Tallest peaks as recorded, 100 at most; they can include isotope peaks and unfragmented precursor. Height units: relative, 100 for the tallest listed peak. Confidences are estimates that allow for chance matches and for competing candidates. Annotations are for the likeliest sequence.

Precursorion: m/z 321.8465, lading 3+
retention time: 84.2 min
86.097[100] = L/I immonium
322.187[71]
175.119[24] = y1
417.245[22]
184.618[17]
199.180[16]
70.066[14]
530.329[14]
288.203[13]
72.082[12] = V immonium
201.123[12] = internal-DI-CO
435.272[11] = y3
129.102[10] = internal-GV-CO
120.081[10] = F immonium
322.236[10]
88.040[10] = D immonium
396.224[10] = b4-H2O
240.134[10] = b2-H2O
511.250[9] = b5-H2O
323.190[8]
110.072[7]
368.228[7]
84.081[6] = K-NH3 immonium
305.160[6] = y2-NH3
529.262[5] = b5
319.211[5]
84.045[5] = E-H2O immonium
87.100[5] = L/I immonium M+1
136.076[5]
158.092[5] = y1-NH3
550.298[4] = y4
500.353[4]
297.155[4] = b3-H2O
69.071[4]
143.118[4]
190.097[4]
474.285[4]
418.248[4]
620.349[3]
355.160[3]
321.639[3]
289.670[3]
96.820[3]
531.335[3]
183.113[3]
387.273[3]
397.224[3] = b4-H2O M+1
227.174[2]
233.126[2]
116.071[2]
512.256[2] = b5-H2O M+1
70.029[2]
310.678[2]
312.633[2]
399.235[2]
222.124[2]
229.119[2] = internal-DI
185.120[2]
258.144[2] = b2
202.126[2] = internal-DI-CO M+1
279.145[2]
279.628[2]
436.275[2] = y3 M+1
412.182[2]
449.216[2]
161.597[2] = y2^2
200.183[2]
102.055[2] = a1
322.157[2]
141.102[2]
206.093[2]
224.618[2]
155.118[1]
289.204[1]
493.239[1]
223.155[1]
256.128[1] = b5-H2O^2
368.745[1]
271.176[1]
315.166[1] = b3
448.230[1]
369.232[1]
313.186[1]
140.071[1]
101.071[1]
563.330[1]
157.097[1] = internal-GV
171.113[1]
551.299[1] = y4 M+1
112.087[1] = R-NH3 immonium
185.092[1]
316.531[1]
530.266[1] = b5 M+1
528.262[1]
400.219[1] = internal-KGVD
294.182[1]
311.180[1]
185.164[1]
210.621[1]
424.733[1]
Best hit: EKGVDIFR [very strong, 99%]
Mods: none
Elemental formula: C43H70N12O13
Precursor mass error: -0.9 ppm
Share of listed intensity explained: 47%
Bonds covered: 6 of 7
Residues whose order the peaks leave open: E1-K2

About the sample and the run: Peptides were produced with trypsin as the protease. MS2 spectra: HCD, acquired on Q Exactive.